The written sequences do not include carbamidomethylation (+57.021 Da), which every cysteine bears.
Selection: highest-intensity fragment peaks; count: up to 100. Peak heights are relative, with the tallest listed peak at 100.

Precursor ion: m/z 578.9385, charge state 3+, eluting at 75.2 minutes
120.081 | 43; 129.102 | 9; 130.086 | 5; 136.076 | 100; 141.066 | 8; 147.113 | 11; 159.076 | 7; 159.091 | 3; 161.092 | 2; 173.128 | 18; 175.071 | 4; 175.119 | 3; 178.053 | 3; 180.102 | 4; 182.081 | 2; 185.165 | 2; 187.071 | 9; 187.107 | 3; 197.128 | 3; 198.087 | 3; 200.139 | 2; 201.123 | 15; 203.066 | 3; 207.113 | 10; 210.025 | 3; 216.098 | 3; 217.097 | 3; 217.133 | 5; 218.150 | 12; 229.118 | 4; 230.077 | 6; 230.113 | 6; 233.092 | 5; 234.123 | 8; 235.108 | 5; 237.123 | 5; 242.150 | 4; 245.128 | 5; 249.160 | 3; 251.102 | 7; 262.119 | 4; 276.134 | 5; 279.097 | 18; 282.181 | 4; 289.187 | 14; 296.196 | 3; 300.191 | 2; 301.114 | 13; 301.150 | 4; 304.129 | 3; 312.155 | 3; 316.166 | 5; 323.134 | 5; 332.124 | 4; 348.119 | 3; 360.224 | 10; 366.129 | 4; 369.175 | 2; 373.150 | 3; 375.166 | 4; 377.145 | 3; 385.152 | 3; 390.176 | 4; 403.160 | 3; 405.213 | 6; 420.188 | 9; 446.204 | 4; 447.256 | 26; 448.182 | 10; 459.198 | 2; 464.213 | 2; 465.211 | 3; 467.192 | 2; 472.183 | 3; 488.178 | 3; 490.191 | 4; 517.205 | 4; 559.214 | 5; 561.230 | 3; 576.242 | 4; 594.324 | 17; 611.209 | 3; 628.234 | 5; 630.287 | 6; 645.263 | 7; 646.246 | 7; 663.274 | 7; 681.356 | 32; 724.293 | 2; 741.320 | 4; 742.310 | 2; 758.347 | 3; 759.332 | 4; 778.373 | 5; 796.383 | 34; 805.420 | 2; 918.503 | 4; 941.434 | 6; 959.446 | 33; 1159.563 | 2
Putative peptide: ADNFQSIYDSFSAAAK - 99%
Mods: none | Formula: C77H111N19O27 | Explained intensity: 75% | Protein: Protein disulfide-isomerase (PLOB_00012322, A0ABN8QYD3) | Residues: 266-281 | Measured neutral mass: 1733.794 Da
What each peak is:
ion	m/z
imm Y	136.076
imm F	120.081
y8	796.383
y9	959.446
y7	681.356
y5	447.256
int. YD	279.097
y6	594.324
y2-NH3	201.123
y3	289.187
b3	301.114
y2	218.150
y1	147.113
b4	448.182
y4	360.224
int. SF-CO	207.113
a4	420.188
b2	187.071
y1-H2O	129.102
int. NF-CO	234.123
b6-NH3	646.246
b6-H2O	645.263
a2	159.076
b6	663.274
int. YD-CO	251.102
y9-H2O	941.434
int. SAA	230.113
int. DN	230.077
y1-NH3	130.086
y8-H2O	778.373
int. SF	235.108
b5-NH3	559.214
int. FQ	276.134
int. NF	262.119
int. NFQ	390.176
b5	576.242
int. SAAA	301.150
int. YDS	366.129
int. DS-CO	175.071
b7-NH3	759.332
b7-H2O	758.347
int. YDS-H2O	348.119
int. DNF	377.145
int. QS	216.098
int. SF-H2O	217.097
int. QS-H2O	198.087
int. DS	203.066
y2-H2O	200.139
y11	1159.563

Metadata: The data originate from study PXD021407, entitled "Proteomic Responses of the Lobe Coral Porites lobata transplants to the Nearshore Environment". Organism: Porites lobata. The sample: material: coral fragment; extract: host S9 post-mitochondrial protein fraction, tryptic digest. Proteins were proteolysed with trypsin. Setup: Q Exactive, HCD.